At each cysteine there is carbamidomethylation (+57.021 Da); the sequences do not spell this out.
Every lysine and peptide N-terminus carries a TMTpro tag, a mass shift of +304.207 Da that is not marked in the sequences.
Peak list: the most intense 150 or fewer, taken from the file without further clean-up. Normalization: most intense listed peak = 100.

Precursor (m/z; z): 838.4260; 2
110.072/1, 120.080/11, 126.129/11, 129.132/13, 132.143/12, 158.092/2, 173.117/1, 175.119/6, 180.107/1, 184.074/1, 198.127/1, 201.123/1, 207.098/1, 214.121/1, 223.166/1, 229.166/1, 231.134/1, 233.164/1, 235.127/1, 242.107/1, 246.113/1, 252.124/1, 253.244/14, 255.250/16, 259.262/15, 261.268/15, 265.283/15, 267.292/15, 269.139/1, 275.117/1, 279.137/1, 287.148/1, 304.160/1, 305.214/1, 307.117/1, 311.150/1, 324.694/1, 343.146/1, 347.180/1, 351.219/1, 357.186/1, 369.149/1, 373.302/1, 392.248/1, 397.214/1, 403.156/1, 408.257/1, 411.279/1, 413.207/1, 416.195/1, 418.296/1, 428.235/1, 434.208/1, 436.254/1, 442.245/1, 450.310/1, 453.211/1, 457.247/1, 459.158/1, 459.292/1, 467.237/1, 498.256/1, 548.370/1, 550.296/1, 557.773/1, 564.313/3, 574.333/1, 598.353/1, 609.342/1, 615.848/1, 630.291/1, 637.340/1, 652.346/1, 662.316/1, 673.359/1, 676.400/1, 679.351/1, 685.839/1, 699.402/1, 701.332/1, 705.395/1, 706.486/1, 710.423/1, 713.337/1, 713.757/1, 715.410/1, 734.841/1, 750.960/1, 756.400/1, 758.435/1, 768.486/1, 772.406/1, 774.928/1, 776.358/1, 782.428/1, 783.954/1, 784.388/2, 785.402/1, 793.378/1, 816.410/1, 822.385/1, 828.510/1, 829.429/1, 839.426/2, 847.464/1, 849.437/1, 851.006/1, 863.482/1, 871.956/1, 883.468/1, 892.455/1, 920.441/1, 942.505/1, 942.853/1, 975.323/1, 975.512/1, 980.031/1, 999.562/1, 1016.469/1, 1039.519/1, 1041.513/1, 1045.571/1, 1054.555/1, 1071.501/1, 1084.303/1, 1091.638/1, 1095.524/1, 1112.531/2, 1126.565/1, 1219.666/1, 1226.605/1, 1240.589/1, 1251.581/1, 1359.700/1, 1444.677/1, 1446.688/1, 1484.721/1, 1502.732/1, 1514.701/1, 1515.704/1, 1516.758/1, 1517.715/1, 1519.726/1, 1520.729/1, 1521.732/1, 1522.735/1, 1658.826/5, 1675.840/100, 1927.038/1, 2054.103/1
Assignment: MNSFVNDIFER, very likely
Modified residues: only the fixed ones
Chemical formula: C68[13C]7H115N17[15N]2O22S
Error: +0.8 ppm
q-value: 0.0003
Peptide ends: one end was not made by the enzyme
Residues the ladder does not order: I8-F9
Ion assignments:
mz,ion
175.119,y1
304.160,y2
564.313,y4
679.351,y5
793.378,y6
892.455,y7
1039.519,y8
1126.565,y9
1240.589,y10
436.254,b1
550.296,b2
637.340,b3
784.388,b4
883.468,b5
1112.531,b7
158.092,y1-NH3
434.208,y3-NH3
662.316,y5-NH3
776.358,y6-NH3
1095.524,b7-NH3
1484.721,b10-NH3
408.257,a1
609.342,a3
756.400,a4
829.429,precursor-H2O^2
1675.840,precursor
120.080,Imm-F
305.214,whole tag
126.129,reporter
129.132,reporter
132.143,reporter

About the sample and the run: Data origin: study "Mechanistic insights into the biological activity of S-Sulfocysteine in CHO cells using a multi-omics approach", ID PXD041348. Source organism: Cricetulus griseus. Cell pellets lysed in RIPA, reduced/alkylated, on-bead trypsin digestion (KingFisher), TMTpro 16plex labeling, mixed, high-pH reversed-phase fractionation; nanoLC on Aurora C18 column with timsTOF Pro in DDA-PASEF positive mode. Experimental condition: run type: fraction series; strain: CHO-K1 GS; material: cells; extract: tryptic peptides, high pH reversed-phase fraction; fraction: fraction 3. The proteins had been digested by trypsin. The peptides were measured on timsTOF Pro.